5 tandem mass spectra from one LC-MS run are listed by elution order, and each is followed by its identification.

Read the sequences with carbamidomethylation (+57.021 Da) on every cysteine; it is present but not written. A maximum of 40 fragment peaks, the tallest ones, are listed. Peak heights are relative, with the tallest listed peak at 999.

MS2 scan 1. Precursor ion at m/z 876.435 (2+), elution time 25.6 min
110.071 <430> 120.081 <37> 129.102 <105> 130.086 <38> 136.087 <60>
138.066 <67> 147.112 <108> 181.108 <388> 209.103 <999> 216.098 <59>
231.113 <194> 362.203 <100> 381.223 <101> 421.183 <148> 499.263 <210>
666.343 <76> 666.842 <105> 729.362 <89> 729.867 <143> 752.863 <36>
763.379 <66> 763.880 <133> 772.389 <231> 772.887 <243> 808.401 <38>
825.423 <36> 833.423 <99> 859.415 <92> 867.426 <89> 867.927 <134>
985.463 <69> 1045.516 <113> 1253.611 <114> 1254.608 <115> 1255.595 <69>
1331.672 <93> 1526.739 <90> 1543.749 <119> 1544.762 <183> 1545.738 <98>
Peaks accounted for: 110.071 immonium H | 120.081 immonium F | 129.102 y1-H2O | 130.086 y1-NH3 | 147.112 y1 | 181.108 a2 | 209.103 b2 | 216.098 internal NT | 362.203 y3 | 421.183 b4 | 499.263 y4 | 666.343 y11^2 | 666.842 y11^2 iso1 | 752.863 b13^2 | 763.379 y13-H2O^2 | 763.880 y13-NH3^2 | 772.389 y13^2 | 772.887 y13^2 iso1 | 867.426 prec-H2O^2 | 867.927 prec-NH3^2 | 1253.611 b11 | 1254.608 b11 iso1 | 1331.672 y11 | 1526.739 y13-NH3 | 1543.749 y13 | 1544.762 y13 iso1
Best hit: HAPN(+0.98)GRPFFIDHNTK 90%
Explained intensity: 78%; Bond coverage: 6 of 14

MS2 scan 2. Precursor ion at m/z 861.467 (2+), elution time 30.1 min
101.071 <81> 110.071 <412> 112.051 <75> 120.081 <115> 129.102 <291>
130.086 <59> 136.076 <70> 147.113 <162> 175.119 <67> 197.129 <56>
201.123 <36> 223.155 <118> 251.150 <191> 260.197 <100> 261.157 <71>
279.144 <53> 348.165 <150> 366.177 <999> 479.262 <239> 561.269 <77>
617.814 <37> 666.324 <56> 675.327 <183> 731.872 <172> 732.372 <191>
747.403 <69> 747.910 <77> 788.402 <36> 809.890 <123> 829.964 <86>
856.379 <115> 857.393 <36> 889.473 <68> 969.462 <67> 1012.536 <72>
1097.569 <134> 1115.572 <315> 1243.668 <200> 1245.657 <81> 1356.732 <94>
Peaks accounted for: 110.071 immonium H | 129.102 y1-H2O | 130.086 y1-NH3 | 136.076 immonium Y | 147.113 y1 | 201.123 a2 | 223.155 internal IH-CO | 251.150 internal IH | 260.197 y2 | 348.165 b3-H2O | 366.177 b3 | 479.262 b4 | 666.324 b11-H2O^2 | 675.327 b11^2 | 731.872 b12^2 | 732.372 b12^2 iso1 | 747.403 y12^2 | 747.910 y12^2 iso1 | 889.473 y7 | 1097.569 y9-H2O | 1115.572 y9 | 1243.668 y10
Best hit: DIHIKPEHYSELIK 99%
Explained intensity: 76%; Bond coverage: 8 of 13

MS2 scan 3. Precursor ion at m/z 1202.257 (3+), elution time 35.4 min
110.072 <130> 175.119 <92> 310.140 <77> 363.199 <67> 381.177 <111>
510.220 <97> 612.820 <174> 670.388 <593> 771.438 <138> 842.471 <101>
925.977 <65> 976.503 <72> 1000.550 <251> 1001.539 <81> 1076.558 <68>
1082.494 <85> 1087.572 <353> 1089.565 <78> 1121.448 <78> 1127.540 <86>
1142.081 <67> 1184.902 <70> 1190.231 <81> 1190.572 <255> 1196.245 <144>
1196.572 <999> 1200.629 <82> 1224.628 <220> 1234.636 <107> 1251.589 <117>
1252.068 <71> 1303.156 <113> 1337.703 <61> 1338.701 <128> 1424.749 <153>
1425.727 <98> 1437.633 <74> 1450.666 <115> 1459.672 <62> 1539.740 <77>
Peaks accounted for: 110.072 immonium H | 175.119 y1 | 310.140 b3-NH3 | 363.199 y3 | 381.177 b4-NH3 | 510.220 b5-NH3 | 612.820 y12^2 | 670.388 y6 | 771.438 y7 | 842.471 y8 | 925.977 y18^2 | 976.503 y19^2 | 1000.550 y10 | 1076.558 y21^2 | 1082.494 b22-NH3^2 | 1087.572 y11 | 1121.448 b12-NH3 | 1196.245 prec-H2O^3 | 1196.572 prec-NH3^3 | 1224.628 y12 | 1337.703 y13 | 1424.749 y14 | 1459.672 b30-NH3^2 | 1539.740 y31^2
Best hit: QPTAEGSGSDAHSVESLTAQNLSLHSGTATPPLTSR 90%
Explained intensity: 72%; Bond coverage: 14 of 35

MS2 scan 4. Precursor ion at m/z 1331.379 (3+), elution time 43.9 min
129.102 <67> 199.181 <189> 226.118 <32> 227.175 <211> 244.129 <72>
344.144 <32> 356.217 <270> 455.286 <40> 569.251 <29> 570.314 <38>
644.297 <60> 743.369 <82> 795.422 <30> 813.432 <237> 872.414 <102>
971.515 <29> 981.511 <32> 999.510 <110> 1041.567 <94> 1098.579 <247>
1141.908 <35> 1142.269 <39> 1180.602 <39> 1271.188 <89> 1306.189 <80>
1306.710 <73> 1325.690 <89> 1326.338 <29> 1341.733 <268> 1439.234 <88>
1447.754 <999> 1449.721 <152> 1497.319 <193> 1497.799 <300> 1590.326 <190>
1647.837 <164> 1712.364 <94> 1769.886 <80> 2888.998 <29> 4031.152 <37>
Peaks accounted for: 199.181 a2 | 226.118 internal QP | 227.175 b2 | 244.129 internal DK | 344.144 internal EVD | 356.217 b3 | 455.286 b4 | 570.314 b5 | 795.422 b7-H2O | 813.432 b7 | 971.515 a8 | 981.511 b8-H2O | 999.510 b8 | 1041.567 y10 | 1098.579 b9 | 1325.690 prec-NH3^3 | 1341.733 y26^2 | 1439.234 y28-NH3^2 | 1447.754 y28^2 | 1497.319 y29^2 | 1590.326 y30^2 | 1647.837 y31^2
Best hit: LIEVDKDWVPDAAGTSLYVRPVLIGNEPSLGVSQPTR 90%
Explained intensity: 72%; Bond coverage: 10 of 36

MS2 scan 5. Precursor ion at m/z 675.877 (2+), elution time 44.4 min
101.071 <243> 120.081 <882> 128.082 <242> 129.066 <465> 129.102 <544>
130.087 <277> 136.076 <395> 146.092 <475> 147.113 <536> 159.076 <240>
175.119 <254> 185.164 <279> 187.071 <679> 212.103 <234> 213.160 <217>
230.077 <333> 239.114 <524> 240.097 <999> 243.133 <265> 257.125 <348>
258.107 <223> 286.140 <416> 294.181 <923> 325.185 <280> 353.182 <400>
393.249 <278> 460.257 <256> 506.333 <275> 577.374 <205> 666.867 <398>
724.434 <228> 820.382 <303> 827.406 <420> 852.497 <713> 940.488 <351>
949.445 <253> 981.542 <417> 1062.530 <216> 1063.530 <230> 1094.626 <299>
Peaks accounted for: 101.071 a1 | 120.081 immonium F | 129.066 internal GA | 129.102 y1-H2O | 130.087 y1-NH3 | 147.113 y1 | 159.076 internal EG-CO | 185.164 internal LV-CO | 187.071 internal EG | 213.160 internal LV | 239.114 b2-H2O | 240.097 b2-NH3 | 243.133 internal LE | 257.125 b2 | 258.107 internal EGA | 294.181 y2 | 353.182 b3-NH3 | 393.249 y3 | 506.333 y4 | 577.374 y5 | 666.867 prec-H2O^2 | 724.434 y6 | 827.406 b8-H2O | 852.497 y8 | 940.488 b9-H2O | 981.542 y9 | 1094.626 y10
Best hit: QQLEGAFALVFK 99%
Explained intensity: 75%; Bond coverage: 9 of 11

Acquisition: This sample is of Homo sapiens origin. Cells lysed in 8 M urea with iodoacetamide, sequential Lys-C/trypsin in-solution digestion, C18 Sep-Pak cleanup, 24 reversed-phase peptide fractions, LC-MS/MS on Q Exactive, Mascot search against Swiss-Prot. The sample: run type: fraction series; strain: MHCC97H; material: cells; health: hepatocellular carcinoma; method: Q Exactive, data-dependent LC-MS/MS. Fragmented by HCD.